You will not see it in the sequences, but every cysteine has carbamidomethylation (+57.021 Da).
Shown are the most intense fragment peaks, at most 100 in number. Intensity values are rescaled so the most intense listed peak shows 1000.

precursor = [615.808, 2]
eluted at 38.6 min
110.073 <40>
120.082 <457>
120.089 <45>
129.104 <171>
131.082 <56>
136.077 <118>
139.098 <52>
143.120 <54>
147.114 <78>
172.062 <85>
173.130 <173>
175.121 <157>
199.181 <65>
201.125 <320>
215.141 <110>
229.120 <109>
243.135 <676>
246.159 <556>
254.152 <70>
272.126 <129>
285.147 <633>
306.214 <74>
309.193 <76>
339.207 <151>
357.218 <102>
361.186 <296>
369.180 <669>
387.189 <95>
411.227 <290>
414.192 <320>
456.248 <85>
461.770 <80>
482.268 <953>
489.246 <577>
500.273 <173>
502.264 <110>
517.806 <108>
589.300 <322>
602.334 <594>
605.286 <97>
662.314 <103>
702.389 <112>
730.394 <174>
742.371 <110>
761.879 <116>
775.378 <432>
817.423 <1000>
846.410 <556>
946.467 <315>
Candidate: [Acetyl]-ELESQLQDAR (0.99)
Chemical formula: C50H83N15O21; Monoisotopic mass: 1229.5888 Da; Cleavages seen: 9 of 9; Residues whose order the peaks leave open: none
Peaks accounted for: 172.06 b(1), 175.12 y(1), 246.16 y(2), 285.15 b(2), 361.19 y(3), 414.19 b(3), 489.25 y(4), 602.33 y(5), 730.39 y(6), 742.37 b(6), 817.42 y(7), 946.47 y(8)

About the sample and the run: The sample was sourced from Homo sapiens. The proteins were cleaved with trypsin. These are HCD spectra.